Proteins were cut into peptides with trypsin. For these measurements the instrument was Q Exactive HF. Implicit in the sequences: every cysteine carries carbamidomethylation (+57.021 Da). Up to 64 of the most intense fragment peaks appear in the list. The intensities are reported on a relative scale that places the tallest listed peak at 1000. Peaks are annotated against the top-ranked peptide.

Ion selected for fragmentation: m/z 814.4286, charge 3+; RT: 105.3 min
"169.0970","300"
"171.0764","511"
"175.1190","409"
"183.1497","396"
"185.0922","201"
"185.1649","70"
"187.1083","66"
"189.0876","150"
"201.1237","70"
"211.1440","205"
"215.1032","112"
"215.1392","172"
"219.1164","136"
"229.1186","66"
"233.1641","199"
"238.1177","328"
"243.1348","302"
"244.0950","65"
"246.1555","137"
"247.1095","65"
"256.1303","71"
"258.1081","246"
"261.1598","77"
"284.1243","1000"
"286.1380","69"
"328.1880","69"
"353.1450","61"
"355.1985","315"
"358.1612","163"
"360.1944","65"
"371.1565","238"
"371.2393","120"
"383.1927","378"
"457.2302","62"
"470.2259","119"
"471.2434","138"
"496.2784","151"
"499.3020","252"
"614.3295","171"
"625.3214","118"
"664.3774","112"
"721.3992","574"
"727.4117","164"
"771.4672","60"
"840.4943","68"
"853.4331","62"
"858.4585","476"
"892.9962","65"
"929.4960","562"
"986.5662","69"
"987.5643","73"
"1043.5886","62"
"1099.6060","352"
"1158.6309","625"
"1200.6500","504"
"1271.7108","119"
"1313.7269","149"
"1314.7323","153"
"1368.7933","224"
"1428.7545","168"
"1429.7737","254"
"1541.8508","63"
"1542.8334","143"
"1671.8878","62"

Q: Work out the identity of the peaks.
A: 175.1190: y1, 246.1555: y2, 664.3774: y6, 721.3992: y7, 858.4585: y8, 929.4960: y9, 1099.6060: y11, 1200.6500: y12, 1313.7269: y13, 1428.7545: y14, 1541.8508: y15, 189.0876: b2, 171.0764: b2-H2O, 258.1081: b3-H2O, 238.1177: int SPA-H2O, 256.1303: int SPA, 284.1243: int PAD, 286.1380: int ADV, 328.1880: int DVL, 358.1612: int ELD, 371.1565: int SPAD, 383.1927: int PADV, 457.2302: int DVLE, 471.2434: int LELD, 496.2784: int PADVL, 625.3214: int PADVLE, 1314.7323: y13 iso1

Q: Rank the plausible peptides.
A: TSSPADVLELDITGIAHGGTFIAR
Confidence in the match: 99%

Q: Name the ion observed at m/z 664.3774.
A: It is y6 at m/z 664.3774: the last 6 residues (GTFIAR), charge 1+.